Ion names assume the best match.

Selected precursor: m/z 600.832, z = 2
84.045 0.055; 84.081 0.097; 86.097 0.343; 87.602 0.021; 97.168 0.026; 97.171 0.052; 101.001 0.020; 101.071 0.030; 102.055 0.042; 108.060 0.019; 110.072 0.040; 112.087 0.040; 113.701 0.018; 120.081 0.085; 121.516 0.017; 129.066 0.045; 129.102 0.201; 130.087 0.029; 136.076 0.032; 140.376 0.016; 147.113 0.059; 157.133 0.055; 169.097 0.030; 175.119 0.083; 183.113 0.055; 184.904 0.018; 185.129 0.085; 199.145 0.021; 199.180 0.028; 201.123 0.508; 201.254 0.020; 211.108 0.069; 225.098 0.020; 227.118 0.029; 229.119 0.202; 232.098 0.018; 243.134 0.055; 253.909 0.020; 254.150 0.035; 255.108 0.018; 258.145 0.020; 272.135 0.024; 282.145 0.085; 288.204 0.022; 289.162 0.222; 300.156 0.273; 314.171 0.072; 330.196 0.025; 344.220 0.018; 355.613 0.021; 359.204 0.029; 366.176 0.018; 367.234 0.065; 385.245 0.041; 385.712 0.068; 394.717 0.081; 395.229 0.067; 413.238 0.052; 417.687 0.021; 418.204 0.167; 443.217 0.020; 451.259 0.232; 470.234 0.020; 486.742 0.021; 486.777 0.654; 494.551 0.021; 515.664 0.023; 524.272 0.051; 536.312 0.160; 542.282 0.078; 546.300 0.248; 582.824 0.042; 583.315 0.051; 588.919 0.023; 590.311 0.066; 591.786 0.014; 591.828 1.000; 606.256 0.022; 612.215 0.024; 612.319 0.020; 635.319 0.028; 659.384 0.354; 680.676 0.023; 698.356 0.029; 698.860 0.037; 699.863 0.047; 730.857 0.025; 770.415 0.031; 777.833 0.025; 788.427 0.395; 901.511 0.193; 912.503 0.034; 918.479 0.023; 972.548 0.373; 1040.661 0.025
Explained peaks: 175.119 (y1), 289.162 (y2), 418.204 (y3), 546.300 (y4), 659.384 (y5), 330.196 (y5(2+)), 788.427 (y6), 394.717 (y6(2+)), 901.511 (y7), 451.259 (y7(2+)), 972.548 (y8), 486.777 (y8(2+)), 536.312 (y9(2+)), 229.119 (b2), 300.156 (b3), 413.238 (b4), 542.282 (b5), 912.503 (b8), 272.135 (y2-NH3), 770.415 (y6-H2O), 385.712 (y6-H2O(2+)), 211.108 (b2-H2O), 282.145 (b3-H2O), 395.229 (b4-H2O), 524.272 (b5-H2O), 102.055 (a1), 201.123 (a2), 385.245 (a4), 591.828 (precursor-H2O(2+)), 157.133 (internal AL-CO), 185.129 (internal AL), 243.134 (internal LE), 258.145 (internal KE), 314.171 (internal ALE), 84.045 (immonium E-H2O), 84.081 (immonium K-NH3), 86.097 (immonium L/I), 112.087 (immonium R-NH3)
Hits: {"EVALELKENR": "secure, 99%"}
Calculated mass: 1199.6510 Da
Explained intensity: 78%
Bonds covered: 9 of 9
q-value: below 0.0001
Neutral mass: 1199.649 Da

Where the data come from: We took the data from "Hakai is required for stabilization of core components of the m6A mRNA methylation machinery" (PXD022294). The sample was taken from Drosophila melanogaster. Conditions of this sample: strain: S2R+; material: cells; genotype: control knockdown (lacZ dsRNA). Digestion of the proteins employed trypsin. Fragmentation was carried out by HCD, with Q Exactive Plus as the instrument.